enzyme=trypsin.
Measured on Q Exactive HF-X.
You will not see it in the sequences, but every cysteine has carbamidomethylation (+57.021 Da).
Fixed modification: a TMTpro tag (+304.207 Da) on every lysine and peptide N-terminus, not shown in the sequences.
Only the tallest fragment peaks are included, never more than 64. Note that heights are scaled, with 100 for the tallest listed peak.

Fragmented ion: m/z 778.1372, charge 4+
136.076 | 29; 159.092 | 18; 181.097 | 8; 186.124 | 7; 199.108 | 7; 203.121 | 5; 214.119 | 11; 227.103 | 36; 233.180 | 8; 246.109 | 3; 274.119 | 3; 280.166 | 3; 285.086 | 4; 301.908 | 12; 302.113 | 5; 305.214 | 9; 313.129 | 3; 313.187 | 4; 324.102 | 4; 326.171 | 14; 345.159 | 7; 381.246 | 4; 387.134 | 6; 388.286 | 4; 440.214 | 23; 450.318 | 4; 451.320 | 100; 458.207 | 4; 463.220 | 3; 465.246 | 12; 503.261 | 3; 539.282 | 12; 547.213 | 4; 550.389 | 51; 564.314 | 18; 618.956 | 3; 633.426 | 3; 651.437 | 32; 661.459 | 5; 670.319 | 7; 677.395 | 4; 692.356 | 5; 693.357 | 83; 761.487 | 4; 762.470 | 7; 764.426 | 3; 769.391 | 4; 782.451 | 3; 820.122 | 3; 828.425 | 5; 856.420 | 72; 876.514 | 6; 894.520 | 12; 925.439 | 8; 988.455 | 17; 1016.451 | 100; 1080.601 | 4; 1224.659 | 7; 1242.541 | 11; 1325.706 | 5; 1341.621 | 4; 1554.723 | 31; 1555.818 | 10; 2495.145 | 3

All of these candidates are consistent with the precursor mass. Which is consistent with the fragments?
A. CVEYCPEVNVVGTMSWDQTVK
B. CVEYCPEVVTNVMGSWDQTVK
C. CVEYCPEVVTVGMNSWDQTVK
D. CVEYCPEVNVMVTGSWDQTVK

Best fit: D
The matched b and y ions number 14 for A, 13 for B, 12 for C and 16 for D.

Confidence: 99%
Matched peaks: 136.076 is immonium Y, 159.092 is immonium W, 186.124 is internal-VN-CO, 199.108 is internal-PE-CO, 214.119 is internal-VN, 227.103 is internal-PE, 246.109 is internal-TGS, 274.119 is internal-SW, 302.113 is internal-WD, 305.214 is whole tag, 313.187 is internal-VNV, 324.102 is internal-YC, 326.171 is internal-PEV, 345.159 is internal-NVM, 381.246 is y4-H2O++, 387.134 is internal-CPE, 440.214 is internal-PEVN, 451.320 is y1+, 465.246 is b1+, 539.282 is internal-PEVNV, 550.389 is y2+, 564.314 is b2+, 633.426 is y3-H2O+, 651.437 is y3+, 670.319 is internal-PEVNVM, 693.357 is b3+, 761.487 is y4-H2O+, 762.470 is y4-NH3+, 828.425 is a4+, 856.420 is b4+, 876.514 is y5-H2O+, 894.520 is y5+, 988.455 is a5+, 1016.451 is b5+, 1080.601 is y6+, 1224.659 is y8+, 1242.541 is b7+, 1325.706 is y9+, 1341.621 is b8+, 1554.723 is b10+, 1555.818 is y11+